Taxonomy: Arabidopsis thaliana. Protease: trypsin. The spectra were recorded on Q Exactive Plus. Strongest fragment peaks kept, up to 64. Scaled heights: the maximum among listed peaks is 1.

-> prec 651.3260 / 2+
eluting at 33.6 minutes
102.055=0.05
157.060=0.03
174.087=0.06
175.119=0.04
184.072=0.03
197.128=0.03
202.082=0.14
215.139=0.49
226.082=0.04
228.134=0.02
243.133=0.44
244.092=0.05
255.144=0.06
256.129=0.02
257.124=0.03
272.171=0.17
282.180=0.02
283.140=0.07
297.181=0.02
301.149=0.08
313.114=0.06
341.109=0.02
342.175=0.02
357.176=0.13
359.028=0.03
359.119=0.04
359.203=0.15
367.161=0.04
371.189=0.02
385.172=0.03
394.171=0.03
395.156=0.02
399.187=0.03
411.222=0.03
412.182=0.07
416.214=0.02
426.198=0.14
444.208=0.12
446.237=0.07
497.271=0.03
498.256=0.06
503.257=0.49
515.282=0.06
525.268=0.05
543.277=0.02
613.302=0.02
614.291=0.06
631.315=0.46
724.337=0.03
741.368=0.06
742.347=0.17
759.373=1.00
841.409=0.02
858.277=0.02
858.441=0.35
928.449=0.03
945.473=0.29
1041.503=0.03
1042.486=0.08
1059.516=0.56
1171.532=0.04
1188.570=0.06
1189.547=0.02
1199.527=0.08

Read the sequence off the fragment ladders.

The precursor, m/z 651.3260 with charge state 2+, has neutral mass 1300.637 Da.

y ions, from the C-terminus, starting at water plus a proton (19.018):
y1 175.119: +156.101 = R
y2 272.171: +97.052 = P
y3 359.203: +87.032 = S
y4 446.237: +87.034 = S
y5 503.257: +57.020 = G
y6 631.315: +128.058 = Q
y7 759.373: +128.058 = Q
y8 858.441: +99.068 = V
y9 945.473: +87.032 = S
y10 1059.516: +114.043 = N
Step from the final y ion to the whole peptide (MH+): 242.13 = a gap (could be E + L/I, or K + N, in either order)

Here is the b series, read from the N-terminus and starting from a proton (1.007):
b2 243.133: +242.126 = a gap (could be E + L/I, or K + N, in either order)
b3 357.176: +114.043 = N
b4 444.208: +87.032 = S
b5 543.277: +99.069 = V

Reading, N- to C-terminus: {242.126}NSVQQGSSPR (unresolved stretches are given as masses).

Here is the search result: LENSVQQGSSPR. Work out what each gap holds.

- LE: calculated 242.127, observed 242.126
Its calculated mass is 1300.637 Da, and the precursor gives 1300.637.

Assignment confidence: near certain
Annotation: 175.119 = y1 | 272.171 = y2 | 359.203 = y3 | 446.237 = y4 | 503.257 = y5 | 631.315 = y6 | 759.373 = y7 | 858.441 = y8 | 945.473 = y9 | 1059.516 = y10 | 243.133 = b2 | 357.176 = b3 | 444.208 = b4 | 543.277 = b5 | 255.144 = y2-NH3 | 342.175 = y3-NH3 | 613.302 = y6-H2O | 614.291 = y6-NH3 | 741.368 = y7-H2O | 742.347 = y7-NH3 | 371.189 = y7-H2O++ | 841.409 = y8-NH3 | 928.449 = y9-NH3 | 1041.503 = y10-H2O | 1042.486 = y10-NH3 | 1171.532 = y11-NH3 | 426.198 = b4-H2O | 525.268 = b5-H2O | 215.139 = a2 | 416.214 = a4 | 515.282 = a5 | 174.087 = internal-NS-CO | 184.072 = internal-NS-H2O | 202.082 = internal-NS | 226.082 = internal-EN-H2O | 228.134 = internal-VQ | 244.092 = internal-EN | 257.124 = internal-QQ | 283.140 = internal-NSV-H2O | 301.149 = internal-NSV | 102.055 = immonium E